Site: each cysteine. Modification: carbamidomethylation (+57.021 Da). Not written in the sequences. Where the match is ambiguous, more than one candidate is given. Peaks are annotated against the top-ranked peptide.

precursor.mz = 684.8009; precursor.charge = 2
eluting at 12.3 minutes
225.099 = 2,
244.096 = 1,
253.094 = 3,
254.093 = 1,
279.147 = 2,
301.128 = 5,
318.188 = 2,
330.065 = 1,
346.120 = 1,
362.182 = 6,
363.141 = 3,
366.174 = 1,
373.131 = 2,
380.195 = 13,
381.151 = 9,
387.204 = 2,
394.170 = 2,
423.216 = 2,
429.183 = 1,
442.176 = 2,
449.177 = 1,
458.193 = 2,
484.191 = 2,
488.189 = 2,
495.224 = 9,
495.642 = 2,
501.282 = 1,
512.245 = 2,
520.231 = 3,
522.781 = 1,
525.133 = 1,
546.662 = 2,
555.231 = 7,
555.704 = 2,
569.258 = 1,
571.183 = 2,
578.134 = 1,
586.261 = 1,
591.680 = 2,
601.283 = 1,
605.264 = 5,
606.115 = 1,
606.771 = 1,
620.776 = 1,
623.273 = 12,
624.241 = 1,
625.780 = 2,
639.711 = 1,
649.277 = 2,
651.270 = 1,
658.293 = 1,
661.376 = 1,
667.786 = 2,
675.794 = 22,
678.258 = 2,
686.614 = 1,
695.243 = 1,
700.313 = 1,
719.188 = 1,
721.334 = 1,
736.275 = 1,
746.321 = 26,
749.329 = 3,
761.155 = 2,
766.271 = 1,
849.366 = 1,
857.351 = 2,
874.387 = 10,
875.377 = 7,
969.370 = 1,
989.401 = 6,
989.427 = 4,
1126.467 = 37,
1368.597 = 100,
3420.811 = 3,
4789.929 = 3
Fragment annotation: 520.231 = y4; 649.277 = y5; 746.321 = y6; 874.387 = y7; 989.401 = y8; 1126.467 = y9; 380.195 = b3; 495.224 = b4; 623.273 = b5; 849.366 = b7; 857.351 = y7-NH3; 429.183 = y7-NH3²⁺; 555.231 = y9-NH3²⁺; 362.182 = b3-H2O; 605.264 = b5-H2O; 675.794 = precursor-H2O²⁺; 1368.597 = precursor; 225.099 = int(HD-CO); 253.094 = int(HD); 346.120 = int(GCQ); 381.151 = int(HDQ)
Likeliest peptide: EIHDQPEGCQR
ID confidence: 99%
Formula: C54H85N19O21S
Bond coverage: 6 of 10
Precursor neutral mass: 1367.587 Da

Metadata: Organism of origin: Caulobacter vibrioides NA1000. Peptides were generated by digestion with trypsin. The mass spectrometer used for acquisition was timsTOF Pro.